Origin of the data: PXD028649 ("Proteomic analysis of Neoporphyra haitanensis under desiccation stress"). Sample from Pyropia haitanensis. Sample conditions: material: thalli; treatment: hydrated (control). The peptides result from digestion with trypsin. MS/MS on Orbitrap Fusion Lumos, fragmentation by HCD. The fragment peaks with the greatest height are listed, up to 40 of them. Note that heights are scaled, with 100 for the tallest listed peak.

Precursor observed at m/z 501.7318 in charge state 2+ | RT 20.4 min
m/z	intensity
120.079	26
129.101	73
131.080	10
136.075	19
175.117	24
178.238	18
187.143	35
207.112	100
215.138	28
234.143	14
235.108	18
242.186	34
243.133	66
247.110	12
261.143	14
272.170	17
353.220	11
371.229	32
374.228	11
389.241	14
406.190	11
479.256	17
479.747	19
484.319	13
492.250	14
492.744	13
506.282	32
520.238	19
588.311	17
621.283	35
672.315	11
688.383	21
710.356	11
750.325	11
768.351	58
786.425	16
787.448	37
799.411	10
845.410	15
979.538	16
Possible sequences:
  SFFTNGDSK (0.99)
Chemical formula: C44H63N11O16
Share of listed intensity explained: 36%
Cleavages seen: 5 of 8
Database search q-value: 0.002
From protein: Uncharacterized protein (I4F81_007021, A0ACC3C2X0)
Residues: 64-72
Measured neutral mass: 1001.449 Da
Stretches of unproven order: S1-F2, G6-D7, S8-K9
Peak assignments: a2 at 207.11; y1-H2O at 129.10; y7 at 768.35; y6 at 621.28; imm F at 120.08; y5 at 520.24; b2 at 235.11; y2 at 234.14; y4 at 406.19